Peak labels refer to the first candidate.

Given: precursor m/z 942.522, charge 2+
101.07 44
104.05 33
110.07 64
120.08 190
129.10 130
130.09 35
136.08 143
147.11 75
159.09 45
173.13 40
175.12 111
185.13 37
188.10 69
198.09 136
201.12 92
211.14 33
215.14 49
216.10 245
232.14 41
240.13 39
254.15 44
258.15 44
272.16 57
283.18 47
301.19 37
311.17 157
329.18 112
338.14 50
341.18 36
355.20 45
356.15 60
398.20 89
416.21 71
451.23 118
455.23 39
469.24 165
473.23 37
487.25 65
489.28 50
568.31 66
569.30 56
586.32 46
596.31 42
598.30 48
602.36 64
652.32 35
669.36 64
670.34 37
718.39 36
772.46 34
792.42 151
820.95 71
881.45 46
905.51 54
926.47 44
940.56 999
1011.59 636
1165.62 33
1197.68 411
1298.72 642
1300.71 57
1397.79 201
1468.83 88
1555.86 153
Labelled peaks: y1 = 175.12 | y2 = 232.14 | y5 = 489.28 | y6 = 602.36 | y8 = 772.46 | y10 = 940.56 | y11 = 1011.59 | y12 = 1197.68 | y13 = 1298.72 | y14 = 1397.79 | y15 = 1468.83 | y16 = 1555.86 | b2 = 216.10 | b3 = 329.18 | b4 = 416.21 | b5 = 487.25 | b6 = 586.32 | b2-H2O = 198.09 | b3-H2O = 311.17 | b4-H2O = 398.20 | b5-H2O = 469.24 | b6-H2O = 568.31 | b6-NH3 = 569.30 | b7-NH3 = 670.34 | b9-H2O = 926.47 | a2 = 188.10 | a3 = 301.19 | IS-CO internal = 173.13 | IS internal = 201.12 | TI internal = 215.14 | APA internal = 240.13 | ISA-H2O internal = 254.15 | SAV internal = 258.15 | ISA internal = 272.16 | imm. W = 159.09
Assignment: NTISAVTWAPAAVLGTVGR (0.99)
Modifications: none; Matched intensity: 74%; Cleavages seen: 13 of 18; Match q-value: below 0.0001; Protein match: Perilipin-1 (Plin1, Q8CGN5); Species: Mus musculus; Residues whose order the peaks leave open: N1-T2, P10-A11, A12-V13, G15-V17

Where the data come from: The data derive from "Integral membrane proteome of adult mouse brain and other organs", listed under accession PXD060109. Sample organism: Mus musculus. Protease for the digest: trypsin.